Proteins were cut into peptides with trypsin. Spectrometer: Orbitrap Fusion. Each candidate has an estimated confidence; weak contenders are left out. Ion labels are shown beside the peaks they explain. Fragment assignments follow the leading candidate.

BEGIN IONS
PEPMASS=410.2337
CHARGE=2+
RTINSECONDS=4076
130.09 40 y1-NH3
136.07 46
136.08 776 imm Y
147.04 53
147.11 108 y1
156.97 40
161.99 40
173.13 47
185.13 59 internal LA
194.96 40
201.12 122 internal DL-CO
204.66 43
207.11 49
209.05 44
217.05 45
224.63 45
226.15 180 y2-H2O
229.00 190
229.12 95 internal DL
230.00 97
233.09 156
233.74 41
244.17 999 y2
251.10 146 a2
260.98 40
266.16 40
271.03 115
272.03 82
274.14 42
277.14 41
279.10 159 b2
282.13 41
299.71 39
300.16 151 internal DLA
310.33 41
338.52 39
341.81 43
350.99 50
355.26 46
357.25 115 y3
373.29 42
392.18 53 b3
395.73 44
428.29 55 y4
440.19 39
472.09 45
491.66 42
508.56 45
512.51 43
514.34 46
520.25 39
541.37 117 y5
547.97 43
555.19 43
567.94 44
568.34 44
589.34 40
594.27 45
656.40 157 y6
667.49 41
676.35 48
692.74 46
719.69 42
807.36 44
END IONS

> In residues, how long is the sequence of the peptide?
Residues: 7.

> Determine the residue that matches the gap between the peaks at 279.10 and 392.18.
With a residue mass of 113.08, leucine or isoleucine (L/I) matches the gap of 113.08.

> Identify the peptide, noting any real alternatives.
1) YDLAIPK (very high, 99%)

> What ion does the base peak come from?
For m/z 244.17, the assignment is y2: the last 2 residues (PK), charge 1+.

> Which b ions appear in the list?
b2 and b3.

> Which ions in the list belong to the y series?
y1, y2, y3, y4, y5 and y6.

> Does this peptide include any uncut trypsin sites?
No, none.